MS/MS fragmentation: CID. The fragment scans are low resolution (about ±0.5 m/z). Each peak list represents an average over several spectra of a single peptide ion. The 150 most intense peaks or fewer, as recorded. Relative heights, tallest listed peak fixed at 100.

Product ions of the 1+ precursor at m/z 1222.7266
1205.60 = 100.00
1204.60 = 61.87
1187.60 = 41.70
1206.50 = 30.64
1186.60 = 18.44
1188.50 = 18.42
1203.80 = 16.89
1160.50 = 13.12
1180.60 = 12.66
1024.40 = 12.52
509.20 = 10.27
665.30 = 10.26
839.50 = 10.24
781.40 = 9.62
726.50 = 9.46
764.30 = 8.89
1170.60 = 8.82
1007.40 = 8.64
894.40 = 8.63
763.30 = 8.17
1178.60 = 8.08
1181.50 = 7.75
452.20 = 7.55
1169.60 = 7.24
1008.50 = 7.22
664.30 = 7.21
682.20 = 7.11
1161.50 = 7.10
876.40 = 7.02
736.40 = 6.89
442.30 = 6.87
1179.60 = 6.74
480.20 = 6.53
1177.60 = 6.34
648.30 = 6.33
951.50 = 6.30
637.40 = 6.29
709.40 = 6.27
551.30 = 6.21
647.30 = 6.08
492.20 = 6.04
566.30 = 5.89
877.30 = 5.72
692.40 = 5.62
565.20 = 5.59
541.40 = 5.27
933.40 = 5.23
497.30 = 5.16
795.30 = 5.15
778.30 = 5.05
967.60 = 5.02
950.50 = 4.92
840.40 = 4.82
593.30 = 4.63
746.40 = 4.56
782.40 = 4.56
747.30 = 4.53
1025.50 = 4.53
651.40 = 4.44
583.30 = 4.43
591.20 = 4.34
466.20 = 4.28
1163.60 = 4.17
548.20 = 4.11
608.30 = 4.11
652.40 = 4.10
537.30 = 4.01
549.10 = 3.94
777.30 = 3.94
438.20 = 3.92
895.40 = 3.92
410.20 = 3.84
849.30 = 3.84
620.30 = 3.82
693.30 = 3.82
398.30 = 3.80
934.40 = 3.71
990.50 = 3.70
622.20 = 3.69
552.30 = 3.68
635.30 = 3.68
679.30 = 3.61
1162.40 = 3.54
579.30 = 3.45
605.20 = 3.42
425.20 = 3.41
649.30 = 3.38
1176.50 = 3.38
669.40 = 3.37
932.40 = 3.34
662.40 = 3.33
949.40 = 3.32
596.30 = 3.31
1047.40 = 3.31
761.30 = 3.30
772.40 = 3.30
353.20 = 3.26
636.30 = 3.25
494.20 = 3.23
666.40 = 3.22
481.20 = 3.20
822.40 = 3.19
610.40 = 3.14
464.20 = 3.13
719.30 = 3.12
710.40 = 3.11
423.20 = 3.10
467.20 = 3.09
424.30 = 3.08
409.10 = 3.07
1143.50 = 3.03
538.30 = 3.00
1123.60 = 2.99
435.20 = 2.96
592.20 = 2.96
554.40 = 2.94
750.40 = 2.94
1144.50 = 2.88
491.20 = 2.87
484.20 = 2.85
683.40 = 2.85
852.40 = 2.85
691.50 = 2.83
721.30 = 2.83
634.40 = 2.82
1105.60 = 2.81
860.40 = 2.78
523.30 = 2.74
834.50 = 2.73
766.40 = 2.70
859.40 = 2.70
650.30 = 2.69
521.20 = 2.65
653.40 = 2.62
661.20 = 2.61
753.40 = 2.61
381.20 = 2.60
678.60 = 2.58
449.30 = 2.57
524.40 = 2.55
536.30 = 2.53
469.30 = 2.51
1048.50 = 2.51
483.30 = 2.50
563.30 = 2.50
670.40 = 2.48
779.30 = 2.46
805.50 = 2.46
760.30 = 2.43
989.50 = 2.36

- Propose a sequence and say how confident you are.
  VVGQLGQVLGPR
Match probability: 99%

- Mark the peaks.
  726.50 y7, 839.50 y8, 1024.40 y10, 781.40 b8, 894.40 b9, 763.30 b8-H2O, 1204.60 p-H2O, 1205.60 p-NH3, 782.40 b8 isotope, 840.40 y8 isotope, 895.40 b9 isotope, 1025.50 y10 isotope

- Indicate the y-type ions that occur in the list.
  y7, y8 and y10.

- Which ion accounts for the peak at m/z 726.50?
  m/z 726.50, ion y7, the last 7 residues (GQVLGPR), charge 1+.

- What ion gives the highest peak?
  The annotation at m/z 1205.60 is p-NH3, which stands for the whole peptide after loss of ammonia.

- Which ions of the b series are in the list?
  b8 and b9.